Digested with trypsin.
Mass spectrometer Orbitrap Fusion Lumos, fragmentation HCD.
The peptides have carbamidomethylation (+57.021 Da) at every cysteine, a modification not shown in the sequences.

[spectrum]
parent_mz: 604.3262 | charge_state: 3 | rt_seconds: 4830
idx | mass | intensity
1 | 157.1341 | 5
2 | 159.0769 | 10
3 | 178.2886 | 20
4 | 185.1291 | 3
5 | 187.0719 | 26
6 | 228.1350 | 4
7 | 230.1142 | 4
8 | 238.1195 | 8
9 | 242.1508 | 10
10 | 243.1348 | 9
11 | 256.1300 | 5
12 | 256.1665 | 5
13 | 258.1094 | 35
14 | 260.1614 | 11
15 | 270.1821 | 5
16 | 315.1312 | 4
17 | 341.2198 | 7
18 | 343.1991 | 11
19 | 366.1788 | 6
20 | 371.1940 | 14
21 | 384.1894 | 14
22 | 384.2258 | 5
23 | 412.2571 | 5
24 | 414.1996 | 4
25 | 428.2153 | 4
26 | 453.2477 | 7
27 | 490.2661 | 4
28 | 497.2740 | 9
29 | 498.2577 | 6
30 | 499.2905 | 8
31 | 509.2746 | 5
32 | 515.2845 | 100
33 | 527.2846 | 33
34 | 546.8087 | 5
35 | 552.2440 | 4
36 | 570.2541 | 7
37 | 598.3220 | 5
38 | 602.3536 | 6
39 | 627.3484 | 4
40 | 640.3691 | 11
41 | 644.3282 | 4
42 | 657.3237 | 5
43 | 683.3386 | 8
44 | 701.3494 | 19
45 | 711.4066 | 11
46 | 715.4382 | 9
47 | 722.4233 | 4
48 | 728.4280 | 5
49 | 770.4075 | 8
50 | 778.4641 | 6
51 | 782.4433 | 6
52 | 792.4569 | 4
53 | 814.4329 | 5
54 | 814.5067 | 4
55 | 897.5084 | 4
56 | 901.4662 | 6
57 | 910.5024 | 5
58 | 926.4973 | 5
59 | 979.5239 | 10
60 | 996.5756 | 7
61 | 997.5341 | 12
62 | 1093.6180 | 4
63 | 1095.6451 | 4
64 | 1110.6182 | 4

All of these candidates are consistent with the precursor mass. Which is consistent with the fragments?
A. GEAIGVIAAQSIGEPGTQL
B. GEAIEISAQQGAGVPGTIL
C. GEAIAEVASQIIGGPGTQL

The peptide is GEAIGVIAAQSIGEPGTQL (A). b and y ions that find a matching peak: 17 for A, 3 for B and 5 for C.

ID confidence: near certain, 99%
Ions assigned: int(AI-CO) (157.1341), a2 (159.0769), int(AI) (185.1291), b2 (187.0719), a3 (230.1142), int(PGT-H2O) (238.1195), y2-H2O (242.1508), y2-NH3 (243.1348), int(PGT) (256.1300), int(IAA) (256.1665), b3 (258.1094), y2 (260.1614), int(IGV) (270.1821), int(AIGV) (341.2198), y3-H2O (343.1991), b4 (371.1940), int(PGTQ) (384.1894), int(IAAQ) (384.2258), b5 (428.2153), y5-H2O (497.2740), y5-NH3 (498.2577), a6 (499.2905), b6-H2O (509.2746), y5 (515.2845), b6 (527.2846), parent-H2O³⁺ (598.3220), b7 (640.3691), y6 (644.3282), y7-H2O (683.3386), y7 (701.3494), b8 (711.4066), b9 (782.4433), y8 (814.4329), y9 (901.4662), b10 (910.5024), b11-H2O (979.5239), b11 (997.5341), b12 (1110.6182)